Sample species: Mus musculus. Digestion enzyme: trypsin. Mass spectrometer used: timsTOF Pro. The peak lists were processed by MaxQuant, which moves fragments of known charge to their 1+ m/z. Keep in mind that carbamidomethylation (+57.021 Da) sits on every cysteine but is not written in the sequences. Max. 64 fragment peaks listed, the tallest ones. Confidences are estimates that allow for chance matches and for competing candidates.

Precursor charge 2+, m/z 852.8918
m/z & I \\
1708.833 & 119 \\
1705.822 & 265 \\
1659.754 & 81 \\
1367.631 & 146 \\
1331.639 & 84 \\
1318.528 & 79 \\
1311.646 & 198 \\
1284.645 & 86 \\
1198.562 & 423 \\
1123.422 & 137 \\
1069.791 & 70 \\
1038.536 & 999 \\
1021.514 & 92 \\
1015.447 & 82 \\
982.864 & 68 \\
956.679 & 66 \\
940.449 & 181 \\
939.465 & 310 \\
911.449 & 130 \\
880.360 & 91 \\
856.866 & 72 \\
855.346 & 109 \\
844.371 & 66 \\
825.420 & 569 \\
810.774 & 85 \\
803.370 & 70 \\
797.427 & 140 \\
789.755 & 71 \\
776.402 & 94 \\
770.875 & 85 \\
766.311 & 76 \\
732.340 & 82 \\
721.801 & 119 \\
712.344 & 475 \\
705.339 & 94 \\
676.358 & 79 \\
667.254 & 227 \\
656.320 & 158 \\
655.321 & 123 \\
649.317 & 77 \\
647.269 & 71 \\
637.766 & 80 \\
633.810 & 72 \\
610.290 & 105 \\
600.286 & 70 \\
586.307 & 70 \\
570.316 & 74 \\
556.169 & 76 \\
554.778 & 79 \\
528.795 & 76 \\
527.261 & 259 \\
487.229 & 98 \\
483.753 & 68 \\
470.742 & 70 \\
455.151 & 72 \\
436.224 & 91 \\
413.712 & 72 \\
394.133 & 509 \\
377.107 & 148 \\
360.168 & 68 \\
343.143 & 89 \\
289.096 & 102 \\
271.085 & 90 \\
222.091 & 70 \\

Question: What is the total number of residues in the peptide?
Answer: It has 14 residues.

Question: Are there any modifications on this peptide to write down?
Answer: No modifications to list.

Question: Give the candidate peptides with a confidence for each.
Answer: HFIEQGINVCLCQS (near certain)

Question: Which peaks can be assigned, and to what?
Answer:
* 289.096 = CQ internal
* 377.107 = y3-NH3
* 394.133 = y3
* 487.229 = INVC internal
* 527.261 = b4
* 655.321 = b5
* 656.320 = b11^2
* 667.254 = y5
* 712.344 = b6
* 766.311 = y6
* 797.427 = a7
* 825.420 = b7
* 844.371 = parent-NH3^2
* 880.360 = y7
* 939.465 = b8
* 1021.514 = b9-NH3
* 1038.536 = b9
* 1198.562 = b10
* 1311.646 = b11

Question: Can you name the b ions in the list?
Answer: b4, b5, b6, b7, b8, b9, b10 and b11.

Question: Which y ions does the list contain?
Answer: y3, y5, y6 and y7.